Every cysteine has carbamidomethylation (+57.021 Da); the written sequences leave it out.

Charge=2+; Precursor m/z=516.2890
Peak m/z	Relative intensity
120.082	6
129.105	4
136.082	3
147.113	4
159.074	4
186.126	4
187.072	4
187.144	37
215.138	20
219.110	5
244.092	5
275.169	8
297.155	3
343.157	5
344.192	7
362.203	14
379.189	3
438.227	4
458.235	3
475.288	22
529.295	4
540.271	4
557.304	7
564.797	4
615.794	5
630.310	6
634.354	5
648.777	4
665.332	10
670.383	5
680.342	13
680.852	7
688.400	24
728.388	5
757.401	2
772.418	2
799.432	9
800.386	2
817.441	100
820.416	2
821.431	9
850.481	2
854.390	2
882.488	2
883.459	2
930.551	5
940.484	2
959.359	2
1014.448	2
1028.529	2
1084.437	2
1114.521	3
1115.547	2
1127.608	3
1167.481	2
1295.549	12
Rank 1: TLENVLSGKA (99%)
Modifications: none
Monoisotopic mass: 1030.5659 Da
Error: -2.4 ppm
Matched intensity: 62%
Backbone bonds with an ion: 5 of 9
Observed mass: 1030.563 Da
Assignments:
- 187.144: a2
- 215.138: b2
- 244.092: int(EN)
- 275.169: y3
- 344.192: y4-H2O
- 362.203: y4
- 475.288: y5
- 529.295: a5
- 540.271: b5-NH3
- 557.304: b5
- 670.383: b6
- 688.400: y7
- 757.401: b7
- 799.432: y8-H2O
- 817.441: y8

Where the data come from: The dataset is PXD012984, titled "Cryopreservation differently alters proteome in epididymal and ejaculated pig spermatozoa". Sample organism: Sus scrofa domesticus. Conditions of this sample: material: spermatozoa. For digestion, trypsin was used. Data were collected on TripleTOF 5600.